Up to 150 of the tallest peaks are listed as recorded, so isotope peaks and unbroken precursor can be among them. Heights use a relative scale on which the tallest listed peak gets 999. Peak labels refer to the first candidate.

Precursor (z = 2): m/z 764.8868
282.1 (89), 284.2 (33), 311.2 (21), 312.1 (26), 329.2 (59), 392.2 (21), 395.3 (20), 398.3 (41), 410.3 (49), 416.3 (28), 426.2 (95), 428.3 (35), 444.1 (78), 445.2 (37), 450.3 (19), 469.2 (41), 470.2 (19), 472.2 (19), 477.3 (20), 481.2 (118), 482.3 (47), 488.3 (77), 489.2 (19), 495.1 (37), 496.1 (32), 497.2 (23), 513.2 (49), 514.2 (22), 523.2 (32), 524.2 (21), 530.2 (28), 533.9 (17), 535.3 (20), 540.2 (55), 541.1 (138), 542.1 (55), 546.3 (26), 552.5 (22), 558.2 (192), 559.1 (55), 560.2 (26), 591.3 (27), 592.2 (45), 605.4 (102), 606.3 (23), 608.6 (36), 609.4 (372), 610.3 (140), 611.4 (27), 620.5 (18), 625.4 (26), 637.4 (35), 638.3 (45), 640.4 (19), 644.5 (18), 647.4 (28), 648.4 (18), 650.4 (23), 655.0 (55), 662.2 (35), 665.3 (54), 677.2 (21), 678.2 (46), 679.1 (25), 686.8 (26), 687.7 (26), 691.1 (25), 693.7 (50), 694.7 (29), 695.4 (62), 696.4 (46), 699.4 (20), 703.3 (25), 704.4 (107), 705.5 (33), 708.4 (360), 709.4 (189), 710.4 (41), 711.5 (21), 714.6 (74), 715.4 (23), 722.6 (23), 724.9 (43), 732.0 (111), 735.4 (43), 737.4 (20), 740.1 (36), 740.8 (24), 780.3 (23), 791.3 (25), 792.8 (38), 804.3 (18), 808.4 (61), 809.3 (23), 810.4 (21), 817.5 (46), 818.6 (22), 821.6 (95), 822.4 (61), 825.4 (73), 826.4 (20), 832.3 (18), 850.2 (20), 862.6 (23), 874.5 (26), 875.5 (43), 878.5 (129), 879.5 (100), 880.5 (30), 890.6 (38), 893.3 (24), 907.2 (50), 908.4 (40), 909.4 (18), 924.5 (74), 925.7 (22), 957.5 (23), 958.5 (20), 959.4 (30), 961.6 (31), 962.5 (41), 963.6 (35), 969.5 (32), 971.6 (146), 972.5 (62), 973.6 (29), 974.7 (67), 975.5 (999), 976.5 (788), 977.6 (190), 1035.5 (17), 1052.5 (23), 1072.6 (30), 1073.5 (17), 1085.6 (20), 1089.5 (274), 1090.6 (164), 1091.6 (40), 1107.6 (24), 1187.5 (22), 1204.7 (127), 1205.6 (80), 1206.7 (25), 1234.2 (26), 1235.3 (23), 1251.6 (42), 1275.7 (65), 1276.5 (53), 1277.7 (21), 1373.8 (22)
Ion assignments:
| m/z | ion |
|---|---|
| 477.3 | y4 |
| 605.4 | y5 +Q |
| 704.4 | y6 +V |
| 817.5 | y7 +L |
| 874.5 | y8 +G |
| 971.6 | y9 +P |
| 329.2 | b3 +C[+57.0215]PA |
| 444.1 | b4 +D |
| 558.2 | b5 +N |
| 825.4 | b8 +PGL |
| 924.5 | b9 +V |
| 1052.5 | b10 +Q |
| 1251.6 | b12 +AQ |
| 311.2 | b3-H2O |
| 426.2 | b4-H2O |
| 540.2 | b5-H2O |
| 541.1 | b5-NH3 |
| 808.4 | b8-NH3 |
| 1035.5 | b10-NH3 |
| 530.2 | a5 |
| 542.1 | b5-NH3 M+1 |
| 559.1 | b5 M+1 |
| 606.3 | y5 M+1 |
| 705.5 | y6 M+1 |
| 809.3 | b8-NH3 M+1 |
| 818.6 | y7 M+1 |
| 826.4 | b8 M+1 |
| 972.5 | y9 M+1 |
Sequences that fit:
* C[+57.0215]PADNPGLVQAQPR[+6.0201], 99%
Modified residues: carbamidomethylation on C1 and a heavy SILAC label on R14
Theoretical neutral mass: 1527.7559 Da
Bonds covered: 9 of 13
Protein match: Tensin-3 (TNS3, Q68CZ2)
Neutral mass: 1527.759 Da
Order taken from the database: C1-A3, A11-Q12, P13-R14

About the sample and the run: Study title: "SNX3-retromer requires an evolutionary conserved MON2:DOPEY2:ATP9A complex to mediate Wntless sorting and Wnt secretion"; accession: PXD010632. Sample from Homo sapiens. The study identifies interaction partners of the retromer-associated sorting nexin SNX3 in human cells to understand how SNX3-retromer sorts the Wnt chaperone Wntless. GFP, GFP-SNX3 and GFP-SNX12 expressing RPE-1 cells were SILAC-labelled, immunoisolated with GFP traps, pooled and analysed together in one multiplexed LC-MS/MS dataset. Experimental condition: strain: RPE-1; material: cell lysate; extract: GFP nanotrap immunoprecipitation; silac channels: GFP (light), GFP-SNX3 (medium), GFP-SNX12 (heavy). The protease here was trypsin. Acquired on LTQ Orbitrap Velos with CID. Fragment masses are of low resolution, good to about 0.5 m/z.